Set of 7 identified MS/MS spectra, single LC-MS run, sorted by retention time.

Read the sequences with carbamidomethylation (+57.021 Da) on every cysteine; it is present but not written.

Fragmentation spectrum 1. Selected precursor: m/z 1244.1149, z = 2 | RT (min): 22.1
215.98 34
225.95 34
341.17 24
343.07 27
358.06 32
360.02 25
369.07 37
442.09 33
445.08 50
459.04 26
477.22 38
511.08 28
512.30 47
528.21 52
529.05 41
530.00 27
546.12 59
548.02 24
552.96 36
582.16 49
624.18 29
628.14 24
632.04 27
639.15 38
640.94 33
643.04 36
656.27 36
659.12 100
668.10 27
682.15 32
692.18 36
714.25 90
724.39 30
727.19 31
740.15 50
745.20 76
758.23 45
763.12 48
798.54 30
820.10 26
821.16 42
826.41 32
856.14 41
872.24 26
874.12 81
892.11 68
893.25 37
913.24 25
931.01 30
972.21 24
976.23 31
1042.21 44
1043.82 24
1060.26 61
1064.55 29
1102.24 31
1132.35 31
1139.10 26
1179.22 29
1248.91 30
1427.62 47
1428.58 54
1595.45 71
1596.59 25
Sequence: AEGSGPTYEPAPPTPTLATTASATAK
P(correct): 0.90
Other contenders: none
Peak identities:
215.98 34 unassigned
225.95 34 unassigned
341.17 24 unassigned
343.07 27 unassigned
358.06 32 unassigned
360.02 25 unassigned
369.07 37 unassigned
442.09 33 unassigned
445.08 50 unassigned
459.04 26 y5-H2O
477.22 38 y5
511.08 28 unassigned
512.30 47 unassigned
528.21 52 unassigned
529.05 41 unassigned
530.00 27 unassigned
546.12 59 unassigned
548.02 24 y6
552.96 36 unassigned
582.16 49 b7-H2O
624.18 29 unassigned
628.14 24 unassigned
632.04 27 y7-NH3
639.15 38 unassigned
640.94 33 unassigned
643.04 36 unassigned
656.27 36 unassigned
659.12 100 unassigned
668.10 27 unassigned
682.15 32 unassigned
692.18 36 unassigned
714.25 90 y15 2+
724.39 30 unassigned
727.19 31 unassigned
740.15 50 unassigned
745.20 76 b8-H2O
758.23 45 unassigned
763.12 48 b8
798.54 30 y17 2+
820.10 26 unassigned
821.16 42 y9
826.41 32 unassigned
856.14 41 unassigned
872.24 26 unassigned
874.12 81 b9-H2O
892.11 68 b9
893.25 37 b9 13C
913.24 25 unassigned
931.01 30 unassigned
972.21 24 b10-NH3
976.23 31 unassigned
1042.21 44 b11-H2O
1043.82 24 y21 2+
1060.26 61 b11
1064.55 29 unassigned
1102.24 31 unassigned
1132.35 31 y12
1139.10 26 b12-H2O
1179.22 29 unassigned
1248.91 30 unassigned
1427.62 47 y15
1428.58 54 unassigned
1595.45 71 y17
1596.59 25 y17 13C

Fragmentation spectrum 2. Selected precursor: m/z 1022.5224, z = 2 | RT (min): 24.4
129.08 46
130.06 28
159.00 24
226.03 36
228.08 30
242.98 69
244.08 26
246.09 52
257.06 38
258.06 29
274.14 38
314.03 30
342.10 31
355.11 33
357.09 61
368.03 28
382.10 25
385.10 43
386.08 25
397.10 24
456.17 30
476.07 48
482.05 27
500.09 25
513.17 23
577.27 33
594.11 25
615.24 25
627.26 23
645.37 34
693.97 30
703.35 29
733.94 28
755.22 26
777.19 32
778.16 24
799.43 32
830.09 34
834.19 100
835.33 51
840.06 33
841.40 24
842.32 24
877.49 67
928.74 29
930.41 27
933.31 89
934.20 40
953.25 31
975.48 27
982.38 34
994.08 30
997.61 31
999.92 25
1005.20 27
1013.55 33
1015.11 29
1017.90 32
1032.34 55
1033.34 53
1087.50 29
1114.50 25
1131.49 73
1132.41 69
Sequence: AANQPESTIVVVGTVTDDAR picked at isotope +1
P(correct): 0.90
Other contenders: none
Peak identities:
129.08 46 unassigned
130.06 28 unassigned
159.00 24 unassigned
226.03 36 unassigned
228.08 30 y2-H2O
242.98 69 unassigned
244.08 26 unassigned
246.09 52 y2
257.06 38 b3
258.06 29 unassigned
274.14 38 unassigned
314.03 30 unassigned
342.10 31 unassigned
355.11 33 unassigned
357.09 61 a4
368.03 28 b4-NH3
382.10 25 unassigned
385.10 43 b4
386.08 25 unassigned
397.10 24 unassigned
456.17 30 unassigned
476.07 48 y4
482.05 27 b5
500.09 25 unassigned
513.17 23 unassigned
577.27 33 y5
594.11 25 b6-NH3
615.24 25 unassigned
627.26 23 unassigned
645.37 34 unassigned
693.97 30 unassigned
703.35 29 unassigned
733.94 28 unassigned
755.22 26 unassigned
777.19 32 y7
778.16 24 unassigned
799.43 32 unassigned
830.09 34 y16 2+
834.19 100 y8
835.33 51 y8 13C
840.06 33 unassigned
841.40 24 unassigned
842.32 24 unassigned
877.49 67 unassigned
928.74 29 unassigned
930.41 27 unassigned
933.31 89 y9
934.20 40 y9 13C
953.25 31 unassigned
975.48 27 unassigned
982.38 34 unassigned
994.08 30 unassigned
997.61 31 unassigned
999.92 25 unassigned
1005.20 27 unassigned
1013.55 33 unassigned
1015.11 29 unassigned
1017.90 32 unassigned
1032.34 55 y10
1033.34 53 unassigned
1087.50 29 unassigned
1114.50 25 y11-NH3
1131.49 73 y11
1132.41 69 unassigned

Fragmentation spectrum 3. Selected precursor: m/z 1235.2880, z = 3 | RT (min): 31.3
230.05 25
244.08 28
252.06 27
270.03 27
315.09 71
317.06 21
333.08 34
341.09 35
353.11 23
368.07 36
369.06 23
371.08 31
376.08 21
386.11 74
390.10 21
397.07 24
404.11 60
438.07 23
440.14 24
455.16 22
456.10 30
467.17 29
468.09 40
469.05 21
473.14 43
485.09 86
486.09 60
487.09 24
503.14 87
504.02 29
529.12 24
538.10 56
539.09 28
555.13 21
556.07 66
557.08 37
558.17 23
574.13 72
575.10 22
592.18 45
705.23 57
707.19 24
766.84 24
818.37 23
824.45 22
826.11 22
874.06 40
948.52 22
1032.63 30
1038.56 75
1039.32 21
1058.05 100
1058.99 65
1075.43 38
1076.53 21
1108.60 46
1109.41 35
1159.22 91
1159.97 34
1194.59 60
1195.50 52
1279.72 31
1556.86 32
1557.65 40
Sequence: SSSAASTPTATLAGLATTPTAVVDLNDDEKISDLTNR
P(correct): 0.90
Other contenders: none
Peak identities:
230.05 25 unassigned
244.08 28 b3-H2O
252.06 27 y4 2+
270.03 27 unassigned
315.09 71 unassigned
317.06 21 unassigned
333.08 34 b4
341.09 35 unassigned
353.11 23 y6 2+
368.07 36 unassigned
369.06 23 unassigned
371.08 31 unassigned
376.08 21 a5
386.11 74 b5-H2O
390.10 21 y3
397.07 24 unassigned
404.11 60 b5
438.07 23 unassigned
440.14 24 unassigned
455.16 22 unassigned
456.10 30 unassigned
467.17 29 unassigned
468.09 40 unassigned
469.05 21 unassigned
473.14 43 b6-H2O
485.09 86 unassigned
486.09 60 unassigned
487.09 24 unassigned
503.14 87 y4
504.02 29 y4 13C
529.12 24 unassigned
538.10 56 unassigned
539.09 28 unassigned
555.13 21 unassigned
556.07 66 unassigned
557.08 37 unassigned
558.17 23 unassigned
574.13 72 b7-H2O
575.10 22 b7-H2O 13C
592.18 45 b7
705.23 57 y6
707.19 24 unassigned
766.84 24 y13 2+
818.37 23 y7
824.45 22 y14 2+
826.11 22 unassigned
874.06 40 y15 2+
948.52 22 y27 3+
1032.63 30 unassigned
1038.56 75 unassigned
1039.32 21 unassigned
1058.05 100 y19 2+
1058.99 65 unassigned
1075.43 38 b12 or y9
1076.53 21 unassigned
1108.60 46 y20 2+
1109.41 35 unassigned
1159.22 91 y21 2+
1159.97 34 unassigned
1194.59 60 y22 2+
1195.50 52 unassigned
1279.72 31 y24 2+
1556.86 32 y30 2+
1557.65 40 unassigned

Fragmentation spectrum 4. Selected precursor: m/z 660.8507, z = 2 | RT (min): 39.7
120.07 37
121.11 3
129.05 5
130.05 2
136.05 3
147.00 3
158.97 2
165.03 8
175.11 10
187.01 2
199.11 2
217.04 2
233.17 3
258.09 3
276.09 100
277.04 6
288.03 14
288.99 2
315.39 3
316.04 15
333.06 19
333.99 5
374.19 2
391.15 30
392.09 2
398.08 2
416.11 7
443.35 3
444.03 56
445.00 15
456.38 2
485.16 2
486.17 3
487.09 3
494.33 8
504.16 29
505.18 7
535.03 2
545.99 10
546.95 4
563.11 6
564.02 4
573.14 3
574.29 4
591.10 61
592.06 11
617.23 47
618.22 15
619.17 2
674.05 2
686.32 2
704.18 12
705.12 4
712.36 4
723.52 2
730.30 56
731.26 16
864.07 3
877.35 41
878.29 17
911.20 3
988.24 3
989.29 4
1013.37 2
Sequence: (pyro)-QGFQFLLLDTR
P(correct): 0.99
Other contenders: none
Peak identities:
120.07 37 Imm-F
121.11 3 unassigned
129.05 5 unassigned
130.05 2 unassigned
136.05 3 unassigned
147.00 3 unassigned
158.97 2 unassigned
165.03 8 unassigned
175.11 10 y1
187.01 2 unassigned
199.11 2 unassigned
217.04 2 unassigned
233.17 3 unassigned
258.09 3 y2-H2O
276.09 100 y2
277.04 6 unassigned
288.03 14 a3
288.99 2 unassigned
315.39 3 unassigned
316.04 15 b3
333.06 19 unassigned
333.99 5 unassigned
374.19 2 unassigned
391.15 30 y3
392.09 2 y3 13C
398.08 2 unassigned
416.11 7 a4
443.35 3 unassigned
444.03 56 b4
445.00 15 b4 13C
456.38 2 unassigned
485.16 2 unassigned
486.17 3 y4-H2O
487.09 3 y4-NH3
494.33 8 unassigned
504.16 29 y4
505.18 7 y4 13C
535.03 2 unassigned
545.99 10 unassigned
546.95 4 unassigned
563.11 6 a5
564.02 4 unassigned
573.14 3 b5-H2O
574.29 4 unassigned
591.10 61 b5
592.06 11 b5 13C
617.23 47 y5
618.22 15 y5 13C
619.17 2 unassigned
674.05 2 unassigned
686.32 2 unassigned
704.18 12 b6
705.12 4 b6 13C
712.36 4 y6-H2O
723.52 2 unassigned
730.30 56 y6
731.26 16 y6 13C
864.07 3 unassigned
877.35 41 y7
878.29 17 y7 13C
911.20 3 unassigned
988.24 3 unassigned
989.29 4 unassigned
1013.37 2 unassigned

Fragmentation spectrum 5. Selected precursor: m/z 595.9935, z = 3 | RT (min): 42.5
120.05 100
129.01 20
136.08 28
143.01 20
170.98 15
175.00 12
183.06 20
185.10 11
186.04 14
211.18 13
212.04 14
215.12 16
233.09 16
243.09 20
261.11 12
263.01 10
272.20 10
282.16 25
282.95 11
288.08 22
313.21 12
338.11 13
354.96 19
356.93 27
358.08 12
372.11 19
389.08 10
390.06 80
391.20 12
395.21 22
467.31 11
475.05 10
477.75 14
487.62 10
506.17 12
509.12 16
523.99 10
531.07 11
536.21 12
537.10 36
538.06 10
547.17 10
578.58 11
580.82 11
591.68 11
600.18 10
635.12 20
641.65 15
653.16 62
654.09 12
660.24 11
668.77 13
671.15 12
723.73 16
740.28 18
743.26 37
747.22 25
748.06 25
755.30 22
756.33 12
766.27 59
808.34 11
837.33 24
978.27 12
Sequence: LEEPIALAPIPYEFIA
P(correct): 0.90
Other contenders: none
Peak identities:
120.05 100 Imm-F
129.01 20 unassigned
136.08 28 Imm-Y
143.01 20 unassigned
170.98 15 unassigned
175.00 12 unassigned
183.06 20 unassigned
185.10 11 unassigned
186.04 14 unassigned
211.18 13 unassigned
212.04 14 unassigned
215.12 16 unassigned
233.09 16 unassigned
243.09 20 b2
261.11 12 unassigned
263.01 10 unassigned
272.20 10 unassigned
282.16 25 unassigned
282.95 11 unassigned
288.08 22 unassigned
313.21 12 unassigned
338.11 13 unassigned
354.96 19 unassigned
356.93 27 unassigned
358.08 12 unassigned
372.11 19 b3
389.08 10 unassigned
390.06 80 unassigned
391.20 12 unassigned
395.21 22 unassigned
467.31 11 unassigned
475.05 10 unassigned
477.75 14 unassigned
487.62 10 unassigned
506.17 12 unassigned
509.12 16 unassigned
523.99 10 unassigned
531.07 11 unassigned
536.21 12 unassigned
537.10 36 unassigned
538.06 10 unassigned
547.17 10 unassigned
578.58 11 unassigned
580.82 11 unassigned
591.68 11 unassigned
600.18 10 unassigned
635.12 20 unassigned
641.65 15 unassigned
653.16 62 b6
654.09 12 b6 13C
660.24 11 unassigned
668.77 13 unassigned
671.15 12 unassigned
723.73 16 unassigned
740.28 18 unassigned
743.26 37 unassigned
747.22 25 unassigned
748.06 25 unassigned
755.30 22 unassigned
756.33 12 unassigned
766.27 59 b7
808.34 11 unassigned
837.33 24 b8
978.27 12 unassigned

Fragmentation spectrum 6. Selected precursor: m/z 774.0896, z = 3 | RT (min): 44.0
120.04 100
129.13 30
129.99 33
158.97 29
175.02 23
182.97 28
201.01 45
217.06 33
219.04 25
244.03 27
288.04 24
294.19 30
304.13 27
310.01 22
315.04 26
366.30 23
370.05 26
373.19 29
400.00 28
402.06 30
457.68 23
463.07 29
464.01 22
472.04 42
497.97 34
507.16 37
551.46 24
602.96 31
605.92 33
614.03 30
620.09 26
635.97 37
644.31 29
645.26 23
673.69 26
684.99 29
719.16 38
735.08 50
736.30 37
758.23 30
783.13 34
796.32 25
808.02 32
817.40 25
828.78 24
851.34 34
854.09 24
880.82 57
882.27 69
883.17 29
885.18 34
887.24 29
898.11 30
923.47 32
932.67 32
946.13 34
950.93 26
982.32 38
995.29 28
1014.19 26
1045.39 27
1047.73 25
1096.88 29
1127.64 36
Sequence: ETVNATLPVGLVMIFAIQEFK
P(correct): 0.90
Other contenders: none
Peak identities:
120.04 100 Imm-F
129.13 30 unassigned
129.99 33 unassigned
158.97 29 unassigned
175.02 23 unassigned
182.97 28 unassigned
201.01 45 unassigned
217.06 33 unassigned
219.04 25 unassigned
244.03 27 unassigned
288.04 24 unassigned
294.19 30 y2
304.13 27 unassigned
310.01 22 unassigned
315.04 26 unassigned
366.30 23 unassigned
370.05 26 unassigned
373.19 29 unassigned
400.00 28 unassigned
402.06 30 unassigned
457.68 23 unassigned
463.07 29 unassigned
464.01 22 unassigned
472.04 42 unassigned
497.97 34 unassigned
507.16 37 unassigned
551.46 24 unassigned
602.96 31 unassigned
605.92 33 unassigned
614.03 30 unassigned
620.09 26 unassigned
635.97 37 unassigned
644.31 29 unassigned
645.26 23 unassigned
673.69 26 unassigned
684.99 29 unassigned
719.16 38 unassigned
735.08 50 y6
736.30 37 unassigned
758.23 30 unassigned
783.13 34 unassigned
796.32 25 y14 2+
808.02 32 unassigned
817.40 25 unassigned
828.78 24 b16 2+
851.34 34 unassigned
854.09 24 unassigned
880.82 57 unassigned
882.27 69 y7
883.17 29 y7 13C
885.18 34 b17 2+
887.24 29 unassigned
898.11 30 unassigned
923.47 32 unassigned
932.67 32 unassigned
946.13 34 unassigned
950.93 26 unassigned
982.32 38 b10
995.29 28 y8
1014.19 26 b19 2+
1045.39 27 y19 2+
1047.73 25 unassigned
1096.88 29 unassigned
1127.64 36 unassigned

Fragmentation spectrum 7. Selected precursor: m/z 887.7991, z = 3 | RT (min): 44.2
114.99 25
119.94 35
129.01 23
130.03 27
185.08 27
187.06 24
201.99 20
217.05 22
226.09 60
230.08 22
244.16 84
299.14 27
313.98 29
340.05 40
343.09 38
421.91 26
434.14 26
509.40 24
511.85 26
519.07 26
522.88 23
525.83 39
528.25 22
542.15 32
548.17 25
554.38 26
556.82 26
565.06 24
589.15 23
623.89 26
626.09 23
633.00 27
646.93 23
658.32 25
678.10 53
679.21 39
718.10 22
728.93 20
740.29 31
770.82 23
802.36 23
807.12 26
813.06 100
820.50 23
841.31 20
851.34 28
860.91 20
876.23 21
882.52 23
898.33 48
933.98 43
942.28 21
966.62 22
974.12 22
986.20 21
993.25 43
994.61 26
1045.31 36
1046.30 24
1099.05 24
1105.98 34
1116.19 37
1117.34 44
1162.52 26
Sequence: (pyro)-QNPQNLTQILEAVIAFGNAHLMQK
P(correct): 0.90
Other contenders: none
Peak identities:
114.99 25 unassigned
119.94 35 Imm-F
129.01 23 unassigned
130.03 27 unassigned
185.08 27 unassigned
187.06 24 unassigned
201.99 20 unassigned
217.05 22 unassigned
226.09 60 b2 or b4 2+
230.08 22 unassigned
244.16 84 unassigned
299.14 27 unassigned
313.98 29 unassigned
340.05 40 unassigned
343.09 38 unassigned
421.91 26 unassigned
434.14 26 unassigned
509.40 24 unassigned
511.85 26 unassigned
519.07 26 y4
522.88 23 unassigned
525.83 39 unassigned
528.25 22 unassigned
542.15 32 unassigned
548.17 25 y15 3+ or b5-NH3
554.38 26 unassigned
556.82 26 unassigned
565.06 24 b5
589.15 23 unassigned
623.89 26 unassigned
626.09 23 unassigned
633.00 27 unassigned
646.93 23 unassigned
658.32 25 b12-H2O 2+
678.10 53 b6
679.21 39 unassigned
718.10 22 unassigned
728.93 20 unassigned
740.29 31 unassigned
770.82 23 unassigned
802.36 23 unassigned
807.12 26 unassigned
813.06 100 unassigned
820.50 23 unassigned
841.31 20 y7
851.34 28 unassigned
860.91 20 unassigned
876.23 21 unassigned
882.52 23 b16 2+
898.33 48 y8
933.98 43 unassigned
942.28 21 y17 2+
966.62 22 unassigned
974.12 22 unassigned
986.20 21 unassigned
993.25 43 unassigned
994.61 26 b19-H2O 2+
1045.31 36 y9
1046.30 24 y9 13C
1099.05 24 unassigned
1105.98 34 y20 2+
1116.19 37 y10
1117.34 44 unassigned
1162.52 26 unassigned

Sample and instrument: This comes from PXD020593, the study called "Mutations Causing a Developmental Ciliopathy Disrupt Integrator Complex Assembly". Species listed for the study: Drosophila melanogaster and Homo sapiens. The study identifies INTS13 germline variants in families with an oral-facial-digital ciliopathy and tests how they affect Integrator complex assembly. These runs are affinity pull-downs from nuclear extracts of S2 cells expressing tagged wild-type INTS13, the two patient-derived INTS13 variants, or INTS15, compared with control pull-downs, to identify co-purifying Integrator subunits. The sample: strain: S2. The proteins underwent trypsin digestion. Recorded on Orbitrap Fusion. Fragment m/z values are accurate only to about 0.5.